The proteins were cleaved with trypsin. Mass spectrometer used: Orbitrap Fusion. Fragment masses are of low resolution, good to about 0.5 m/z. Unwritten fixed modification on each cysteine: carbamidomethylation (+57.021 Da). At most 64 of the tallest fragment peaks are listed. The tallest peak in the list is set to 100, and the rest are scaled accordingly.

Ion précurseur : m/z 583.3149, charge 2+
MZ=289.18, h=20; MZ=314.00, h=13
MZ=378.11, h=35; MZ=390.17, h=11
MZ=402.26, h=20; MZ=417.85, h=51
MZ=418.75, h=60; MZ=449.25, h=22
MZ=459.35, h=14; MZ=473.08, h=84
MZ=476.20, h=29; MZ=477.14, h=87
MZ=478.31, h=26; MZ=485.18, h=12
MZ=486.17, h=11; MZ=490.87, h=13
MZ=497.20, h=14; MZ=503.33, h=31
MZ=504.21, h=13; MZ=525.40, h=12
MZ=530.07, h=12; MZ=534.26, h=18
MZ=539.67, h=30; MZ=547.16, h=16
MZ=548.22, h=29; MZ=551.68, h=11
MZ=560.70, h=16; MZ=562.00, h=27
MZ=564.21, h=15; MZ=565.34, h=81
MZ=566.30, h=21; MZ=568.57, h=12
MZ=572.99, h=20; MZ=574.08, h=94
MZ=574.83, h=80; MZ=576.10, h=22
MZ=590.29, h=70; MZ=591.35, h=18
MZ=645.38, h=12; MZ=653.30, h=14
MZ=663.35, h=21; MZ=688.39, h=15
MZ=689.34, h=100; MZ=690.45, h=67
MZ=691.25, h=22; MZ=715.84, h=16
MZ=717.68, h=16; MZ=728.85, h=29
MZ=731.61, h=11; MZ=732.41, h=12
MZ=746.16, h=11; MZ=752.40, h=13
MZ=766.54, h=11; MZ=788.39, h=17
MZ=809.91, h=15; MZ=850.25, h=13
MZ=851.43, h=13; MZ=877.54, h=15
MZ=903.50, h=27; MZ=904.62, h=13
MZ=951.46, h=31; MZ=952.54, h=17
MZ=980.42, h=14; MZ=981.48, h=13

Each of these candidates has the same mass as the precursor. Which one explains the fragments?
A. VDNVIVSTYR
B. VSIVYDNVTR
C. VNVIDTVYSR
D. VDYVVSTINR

D; VDYVVSTINR. b and y ions matched in the spectrum: 4 for A, 2 for B, 4 for C and 14 for D.

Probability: 99%
Explained peaks: y6 (689.34) | prec-H2O(2+) (574.08) | b4 (477.14) | y5 (590.29) | b3 (378.11) | y4 (503.33) | y8 (951.46) | y8(2+) (476.20) | b4 M+1 (478.31) | a4 (449.25) | b6 (663.35) | y3 (402.26) | y2 (289.18) | y5 M+1 (591.35) | y7 (788.39) | y8 M+1 (952.54) | y4 M+1 (504.21)